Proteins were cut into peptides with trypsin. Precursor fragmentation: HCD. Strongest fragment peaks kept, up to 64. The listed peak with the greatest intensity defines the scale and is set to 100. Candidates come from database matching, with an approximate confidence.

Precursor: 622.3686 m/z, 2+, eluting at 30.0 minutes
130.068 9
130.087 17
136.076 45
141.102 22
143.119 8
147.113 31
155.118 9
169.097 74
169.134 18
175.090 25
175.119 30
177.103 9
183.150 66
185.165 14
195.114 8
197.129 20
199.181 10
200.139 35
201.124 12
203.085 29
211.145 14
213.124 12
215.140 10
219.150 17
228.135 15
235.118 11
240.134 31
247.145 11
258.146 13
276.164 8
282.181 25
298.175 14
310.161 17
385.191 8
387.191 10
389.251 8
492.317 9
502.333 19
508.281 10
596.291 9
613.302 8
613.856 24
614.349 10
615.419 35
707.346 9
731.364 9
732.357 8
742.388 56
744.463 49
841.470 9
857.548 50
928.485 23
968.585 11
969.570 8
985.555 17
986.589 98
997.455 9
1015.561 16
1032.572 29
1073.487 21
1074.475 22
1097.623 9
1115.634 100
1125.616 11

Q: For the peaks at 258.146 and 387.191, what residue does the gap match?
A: The gap equals 129.045 and corresponds to glutamate (E), which has a residue mass of 129.043.

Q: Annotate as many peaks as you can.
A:
mz,ion
175.119,y1 +R
276.164,y2 +T
389.251,y3 +I
502.333,y4 +L
615.419,y5 +L
744.463,y6 +E
857.548,y7 +L
986.589,y8 +E
1115.634,y9 +E
258.146,b2 +KE
387.191,b3 +E
742.388,b6 +LEL
969.570,y8-NH3
1097.623,y9-H2O
240.134,b2-H2O
613.856,precursor-NH3++

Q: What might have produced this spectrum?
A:
1. KEELELLITR (99%)